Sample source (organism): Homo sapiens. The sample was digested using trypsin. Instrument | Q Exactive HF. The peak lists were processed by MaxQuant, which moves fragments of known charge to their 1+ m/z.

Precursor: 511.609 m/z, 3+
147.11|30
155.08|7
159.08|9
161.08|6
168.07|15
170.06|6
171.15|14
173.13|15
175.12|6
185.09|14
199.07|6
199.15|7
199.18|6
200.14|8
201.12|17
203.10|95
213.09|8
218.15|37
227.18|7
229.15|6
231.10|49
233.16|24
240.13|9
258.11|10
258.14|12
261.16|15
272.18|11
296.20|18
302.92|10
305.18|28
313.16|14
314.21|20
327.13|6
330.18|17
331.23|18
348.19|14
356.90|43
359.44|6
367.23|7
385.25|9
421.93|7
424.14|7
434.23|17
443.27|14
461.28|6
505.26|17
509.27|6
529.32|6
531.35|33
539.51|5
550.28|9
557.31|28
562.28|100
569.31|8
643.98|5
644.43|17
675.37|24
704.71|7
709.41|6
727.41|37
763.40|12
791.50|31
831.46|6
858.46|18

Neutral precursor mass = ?
1531.805 Da, from (m/z − 1.00728) × 3.

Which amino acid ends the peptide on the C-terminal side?
The residue is lysine (K).

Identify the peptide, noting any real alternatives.
KEWLLGMLGAESAK
Confidence in the match: 99%
Other possibilities: none

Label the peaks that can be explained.
147.11 y1, 218.15 y2, 305.18 y3, 434.23 y4, 505.26 y5, 562.28 y6, 675.37 y7, 258.14 b2, 557.31 b4, 727.41 b6, 858.46 b7, 200.14 y2-18, 201.12 y2-17, 240.13 b2-18, 529.32 a4, 258.11 int GAE

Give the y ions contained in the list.
y1, y2, y3, y4, y5, y6 and y7.

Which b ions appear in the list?
b2, b4, b6 and b7.